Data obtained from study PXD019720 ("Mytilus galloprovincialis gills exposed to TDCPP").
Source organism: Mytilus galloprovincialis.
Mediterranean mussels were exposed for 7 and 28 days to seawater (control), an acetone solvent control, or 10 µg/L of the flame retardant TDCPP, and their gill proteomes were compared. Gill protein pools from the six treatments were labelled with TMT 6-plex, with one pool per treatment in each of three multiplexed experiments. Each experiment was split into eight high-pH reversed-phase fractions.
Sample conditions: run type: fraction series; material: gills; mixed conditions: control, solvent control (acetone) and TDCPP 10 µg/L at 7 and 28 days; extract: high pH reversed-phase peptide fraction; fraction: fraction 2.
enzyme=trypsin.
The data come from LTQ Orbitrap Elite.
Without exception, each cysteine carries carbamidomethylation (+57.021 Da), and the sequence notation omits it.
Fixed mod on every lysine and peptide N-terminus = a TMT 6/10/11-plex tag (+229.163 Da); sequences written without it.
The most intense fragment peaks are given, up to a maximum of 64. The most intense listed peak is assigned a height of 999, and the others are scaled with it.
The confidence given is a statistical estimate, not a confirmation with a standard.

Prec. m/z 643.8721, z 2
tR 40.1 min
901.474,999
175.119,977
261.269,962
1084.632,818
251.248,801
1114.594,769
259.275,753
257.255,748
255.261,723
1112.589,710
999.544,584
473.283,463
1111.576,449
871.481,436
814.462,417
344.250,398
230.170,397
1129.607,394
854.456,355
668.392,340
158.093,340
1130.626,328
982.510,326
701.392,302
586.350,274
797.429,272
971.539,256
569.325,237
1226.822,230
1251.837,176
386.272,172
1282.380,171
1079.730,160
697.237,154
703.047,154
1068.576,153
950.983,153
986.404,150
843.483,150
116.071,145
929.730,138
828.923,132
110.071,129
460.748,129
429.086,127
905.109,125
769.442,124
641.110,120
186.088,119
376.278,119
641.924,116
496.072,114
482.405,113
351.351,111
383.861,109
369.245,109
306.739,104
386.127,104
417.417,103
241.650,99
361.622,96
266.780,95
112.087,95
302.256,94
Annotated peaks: 175.12 y1 +R, 473.28 y4 +GQL, 701.39 y6 +VE, 901.47 y8 +AE, 386.27 b1 +R, 586.35 b3 +AE, 814.46 b5 +VE, 871.48 b6 +G, 999.54 b7 +Q, 158.09 y1-NH3, 569.33 b3-NH3, 668.39 b4-NH3, 797.43 b5-NH3, 854.46 b6-NH3, 982.51 b7-NH3, 843.48 a6, 112.09 imm. R-NH3, 230.17 whole tag
Best hit: RAEVEGQLR (high, 98%)
Mods: only the fixed ones | Elemental formula: C51[13C]4H96N17[15N]O17 | Calculated mass: 1285.7305 Da | Error: -0.7 ppm | Matched intensity: 37% | From protein: Rootletin (MGAL_10B000947, A0A8B6DRF6) | Residues: 134-142 | Taxon: Mytilus galloprovincialis | Order not shown by the fragments: A2-E3, V4-E5